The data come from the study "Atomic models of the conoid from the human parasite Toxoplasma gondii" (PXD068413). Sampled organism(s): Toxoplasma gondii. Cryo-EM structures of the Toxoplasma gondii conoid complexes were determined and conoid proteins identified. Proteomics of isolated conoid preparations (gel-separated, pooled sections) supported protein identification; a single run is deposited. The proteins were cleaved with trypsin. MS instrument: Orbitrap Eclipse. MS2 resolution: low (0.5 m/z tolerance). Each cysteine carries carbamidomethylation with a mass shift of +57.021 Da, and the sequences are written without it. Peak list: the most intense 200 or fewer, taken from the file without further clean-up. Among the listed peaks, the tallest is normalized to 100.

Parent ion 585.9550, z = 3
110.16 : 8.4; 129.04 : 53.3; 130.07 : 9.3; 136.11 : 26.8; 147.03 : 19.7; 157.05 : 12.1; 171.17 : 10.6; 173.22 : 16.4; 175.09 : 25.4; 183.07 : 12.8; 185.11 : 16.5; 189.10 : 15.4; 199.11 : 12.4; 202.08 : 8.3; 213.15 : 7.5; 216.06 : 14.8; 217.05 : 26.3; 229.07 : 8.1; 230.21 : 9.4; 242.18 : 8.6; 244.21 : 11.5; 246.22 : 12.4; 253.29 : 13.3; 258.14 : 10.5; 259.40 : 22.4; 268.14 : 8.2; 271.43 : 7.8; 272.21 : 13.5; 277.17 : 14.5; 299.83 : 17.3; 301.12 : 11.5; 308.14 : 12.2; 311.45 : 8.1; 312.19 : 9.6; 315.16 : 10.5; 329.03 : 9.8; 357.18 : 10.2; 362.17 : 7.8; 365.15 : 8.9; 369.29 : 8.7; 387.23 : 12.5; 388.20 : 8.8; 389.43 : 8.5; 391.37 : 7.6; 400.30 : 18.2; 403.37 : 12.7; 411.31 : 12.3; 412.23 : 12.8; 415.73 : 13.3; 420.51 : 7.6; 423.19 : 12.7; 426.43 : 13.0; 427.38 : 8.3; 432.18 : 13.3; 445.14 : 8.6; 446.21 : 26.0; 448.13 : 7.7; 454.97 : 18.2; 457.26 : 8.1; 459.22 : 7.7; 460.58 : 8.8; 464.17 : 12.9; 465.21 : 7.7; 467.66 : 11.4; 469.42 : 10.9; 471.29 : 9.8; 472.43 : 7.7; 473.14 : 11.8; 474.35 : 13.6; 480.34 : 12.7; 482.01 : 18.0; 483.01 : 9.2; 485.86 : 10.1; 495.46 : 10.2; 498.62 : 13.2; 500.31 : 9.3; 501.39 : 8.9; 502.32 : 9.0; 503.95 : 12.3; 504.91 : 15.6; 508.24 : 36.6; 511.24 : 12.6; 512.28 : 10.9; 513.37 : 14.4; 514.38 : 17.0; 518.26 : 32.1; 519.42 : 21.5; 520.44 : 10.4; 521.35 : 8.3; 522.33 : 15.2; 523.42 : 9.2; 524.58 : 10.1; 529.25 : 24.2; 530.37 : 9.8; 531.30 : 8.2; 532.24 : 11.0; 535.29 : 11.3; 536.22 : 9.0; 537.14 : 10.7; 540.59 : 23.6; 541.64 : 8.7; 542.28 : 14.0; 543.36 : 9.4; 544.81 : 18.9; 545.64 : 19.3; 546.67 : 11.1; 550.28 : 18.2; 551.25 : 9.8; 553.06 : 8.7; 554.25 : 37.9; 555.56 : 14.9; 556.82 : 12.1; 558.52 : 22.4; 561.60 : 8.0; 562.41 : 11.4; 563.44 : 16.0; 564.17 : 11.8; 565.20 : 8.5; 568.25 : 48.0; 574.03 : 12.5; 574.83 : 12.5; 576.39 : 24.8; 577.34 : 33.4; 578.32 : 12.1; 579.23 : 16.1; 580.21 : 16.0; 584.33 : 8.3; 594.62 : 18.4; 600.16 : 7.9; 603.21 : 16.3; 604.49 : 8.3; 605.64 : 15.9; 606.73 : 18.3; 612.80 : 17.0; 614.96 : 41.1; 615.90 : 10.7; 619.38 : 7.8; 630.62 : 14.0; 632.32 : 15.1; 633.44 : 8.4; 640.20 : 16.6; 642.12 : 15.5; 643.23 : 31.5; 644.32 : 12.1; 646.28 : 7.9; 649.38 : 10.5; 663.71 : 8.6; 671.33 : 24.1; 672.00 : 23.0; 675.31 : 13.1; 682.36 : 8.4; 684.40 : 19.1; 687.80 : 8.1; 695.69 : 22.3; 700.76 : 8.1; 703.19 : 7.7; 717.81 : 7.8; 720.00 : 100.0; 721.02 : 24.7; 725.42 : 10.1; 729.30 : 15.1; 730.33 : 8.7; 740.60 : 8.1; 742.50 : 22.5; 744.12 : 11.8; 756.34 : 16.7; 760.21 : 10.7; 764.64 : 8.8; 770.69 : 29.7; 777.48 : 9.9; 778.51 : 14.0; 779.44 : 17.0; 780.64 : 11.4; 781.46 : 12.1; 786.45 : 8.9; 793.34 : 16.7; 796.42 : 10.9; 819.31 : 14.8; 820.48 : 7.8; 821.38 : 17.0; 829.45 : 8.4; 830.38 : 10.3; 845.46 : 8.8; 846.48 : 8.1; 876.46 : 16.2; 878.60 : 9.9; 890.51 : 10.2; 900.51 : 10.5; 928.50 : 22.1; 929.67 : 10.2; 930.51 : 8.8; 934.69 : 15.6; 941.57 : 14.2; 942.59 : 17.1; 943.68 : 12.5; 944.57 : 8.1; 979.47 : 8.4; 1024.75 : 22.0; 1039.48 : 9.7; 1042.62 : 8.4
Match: TDTPLGETGKNESGPPR (secure, 99%)
Mods: none | Elemental formula: C72H118N22O29 | Share of listed intensity explained: 11% | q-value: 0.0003 | Protein: Non-specific serine/threonine protein kinase (TGME49_313900, S8GBZ5) | Taxon: Toxoplasma gondii
Fragment assignments:
m/z 175.09: y1+
m/z 217.05: b2+
m/z 272.21: y2+
m/z 369.29: y3+
m/z 391.37: y11+++
m/z 448.13: y13+++
m/z 513.37: y5+
m/z 577.34: y11-H2O++
m/z 614.96: y12++
m/z 720.00: y14++
m/z 756.34: y7+
m/z 941.57: y9+
m/z 1042.62: y10+